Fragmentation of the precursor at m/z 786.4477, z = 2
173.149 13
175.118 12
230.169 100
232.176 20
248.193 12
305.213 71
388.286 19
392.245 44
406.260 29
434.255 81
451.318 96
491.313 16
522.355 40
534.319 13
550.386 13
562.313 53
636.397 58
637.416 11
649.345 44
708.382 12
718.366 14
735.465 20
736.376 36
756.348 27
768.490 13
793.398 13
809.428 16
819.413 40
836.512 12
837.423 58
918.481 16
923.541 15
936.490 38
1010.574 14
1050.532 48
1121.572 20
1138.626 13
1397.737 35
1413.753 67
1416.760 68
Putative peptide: [TMTpro]-EQSSTVNAK[TMTpro] - very strong, 99%
Monoisotopic mass: 1570.8812 Da; Intensity explained: 64%; Bond coverage: 8 of 8; Observed mass: 1570.881 Da; Stretches of unproven order: none
Peak assignments:
173.149 13 n/a
175.118 12 n/a
230.169 100 n/a
232.176 20 n/a
248.193 12 n/a
305.213 71 intact tag
388.286 19 n/a
392.245 44 n/a
406.260 29 a1
434.255 81 b1
451.318 96 y1
491.313 16 n/a
522.355 40 y2
534.319 13 a2
550.386 13 n/a
562.313 53 b2
636.397 58 y3
637.416 11 n/a
649.345 44 b3
708.382 12 a4
718.366 14 b4-18
735.465 20 y4
736.376 36 b4
756.348 27 n/a
768.490 13 n/a
793.398 13 n/a
809.428 16 a5
819.413 40 b5-18
836.512 12 y5
837.423 58 b5
918.481 16 b6-18
923.541 15 y6
936.490 38 b6
1010.574 14 y7
1050.532 48 b7
1121.572 20 b8
1138.626 13 y8
1397.737 35 n/a
1413.753 67 n/a
1416.760 68 n/a

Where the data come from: This one is from Mus musculus. Experimental condition: material: chondrocytes; extract: total protein (unenriched); fraction: 11. Protease: trypsin. The peptides were measured on Orbitrap Fusion Lumos.